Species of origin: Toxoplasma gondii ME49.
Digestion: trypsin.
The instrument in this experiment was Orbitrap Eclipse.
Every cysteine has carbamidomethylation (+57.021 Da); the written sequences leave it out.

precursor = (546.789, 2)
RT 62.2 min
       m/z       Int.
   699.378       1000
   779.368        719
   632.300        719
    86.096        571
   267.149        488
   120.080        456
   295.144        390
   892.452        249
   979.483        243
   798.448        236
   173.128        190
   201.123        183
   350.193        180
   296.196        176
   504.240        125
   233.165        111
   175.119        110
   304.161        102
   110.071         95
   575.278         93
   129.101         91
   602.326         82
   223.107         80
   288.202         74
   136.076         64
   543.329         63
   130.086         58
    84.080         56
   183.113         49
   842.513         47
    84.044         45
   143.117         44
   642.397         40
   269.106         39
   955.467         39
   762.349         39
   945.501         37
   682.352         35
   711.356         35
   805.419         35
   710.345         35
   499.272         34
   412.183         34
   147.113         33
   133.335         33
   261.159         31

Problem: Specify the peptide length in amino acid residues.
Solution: Its length is 10 residues.

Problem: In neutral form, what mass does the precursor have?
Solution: 1091.563 Da; that is (m/z − 1.00728) times 2.

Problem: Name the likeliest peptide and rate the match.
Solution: LSLFGAAEER
Certainty: near certain

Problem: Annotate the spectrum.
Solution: y7 = 779.37 | y6 = 632.30 | imm L/I = 86.10 | imm F = 120.08 | y8 = 892.45 | y9 = 979.48 | a2 = 173.13 | b2 = 201.12 | b3-H2O = 296.20 | y4 = 504.24 | int(LF-CO) = 233.17 | y1 = 175.12 | y2 = 304.16 | y5 = 575.28 | b2-H2O = 183.11 | imm E-H2O = 84.04 | int(LF) = 261.16